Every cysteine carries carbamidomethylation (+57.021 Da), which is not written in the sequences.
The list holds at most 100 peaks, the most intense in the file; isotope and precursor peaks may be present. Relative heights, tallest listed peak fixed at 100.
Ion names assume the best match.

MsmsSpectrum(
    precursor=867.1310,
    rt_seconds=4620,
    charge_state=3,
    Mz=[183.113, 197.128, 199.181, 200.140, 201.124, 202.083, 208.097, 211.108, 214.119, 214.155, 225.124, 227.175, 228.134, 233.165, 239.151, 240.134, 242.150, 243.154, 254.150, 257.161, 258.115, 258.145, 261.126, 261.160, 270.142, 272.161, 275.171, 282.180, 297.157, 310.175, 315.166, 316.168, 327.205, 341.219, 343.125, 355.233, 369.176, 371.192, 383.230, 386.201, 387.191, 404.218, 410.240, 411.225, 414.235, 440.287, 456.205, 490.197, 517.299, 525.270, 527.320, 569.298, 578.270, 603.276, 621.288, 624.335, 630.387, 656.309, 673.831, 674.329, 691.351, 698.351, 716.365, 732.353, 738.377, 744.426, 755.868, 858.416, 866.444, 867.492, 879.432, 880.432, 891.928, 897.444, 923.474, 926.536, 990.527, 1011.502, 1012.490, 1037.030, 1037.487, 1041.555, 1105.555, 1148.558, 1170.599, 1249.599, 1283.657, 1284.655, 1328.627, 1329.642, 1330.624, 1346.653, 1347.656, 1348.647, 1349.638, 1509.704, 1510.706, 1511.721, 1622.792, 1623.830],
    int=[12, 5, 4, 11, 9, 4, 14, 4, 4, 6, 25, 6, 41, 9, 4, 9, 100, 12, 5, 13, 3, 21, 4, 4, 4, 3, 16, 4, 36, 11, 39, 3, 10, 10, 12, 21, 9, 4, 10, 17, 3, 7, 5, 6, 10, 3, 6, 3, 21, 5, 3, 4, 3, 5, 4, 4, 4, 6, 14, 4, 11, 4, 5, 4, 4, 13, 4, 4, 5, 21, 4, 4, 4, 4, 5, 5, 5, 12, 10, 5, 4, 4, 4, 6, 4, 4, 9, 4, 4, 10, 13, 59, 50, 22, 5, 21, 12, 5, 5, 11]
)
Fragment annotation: a2 200.140, b2-NH3 211.108, b2 228.134, y2-H2O 257.161, y2-NH3 258.145, y2 275.171, b3-H2O 297.157, b3 315.166, b3 13C 316.168, int LVN 327.205, int NLL 341.219, int LEQ 371.192, y3-H2O 386.201, y3-NH3 387.191, y3 404.218, b4-H2O 410.240, b4-NH3 411.225, int NSLV 414.235, int LVNL 440.287, int QDM[Oxidation]V 490.197, y4 517.299, b5 527.320, b6-NH3 624.335, y5 630.387, y12++ 738.377, y6 744.426, y14-NH3++ 858.416, y15++ 923.474, y8-CH4SO 926.536, y8 990.527, y17++ 1037.030, y9-CH4SO 1041.555, y9 1105.555, y11-CH4SO 1283.657, y11-CH4SO 13C 1284.655, y11-H2O 1329.642, y11-NH3 1330.624
Potential peptides:
- INSLVNLLEQKNQDM[Oxidation]VNLLEQK (99%)
Elemental formula: C111H191N31O38S
Precursor mass error: +0.9 ppm
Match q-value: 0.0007
Precursor neutral mass: 2598.371 Da
Residues whose order the peaks leave open: I1-N2, L4-V5, N6-L7, L8-Q10, K11-Q13, M15-V16, Q21-K22
Probably mixed in: LQLFSDGTILYPTHNQIMNTYK/3 at m/z 866.44, with b2 242.150, y2 310.175, b3 355.233, y4 525.270, y5 656.309, y7 897.444, y9 1148.558, y10 1249.599, y11 1346.653, y13 1622.792

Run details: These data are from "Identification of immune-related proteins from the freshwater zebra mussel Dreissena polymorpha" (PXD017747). The sample originates from Dreissena polymorpha. Enzyme: trypsin. These spectra were measured on Q Exactive HF.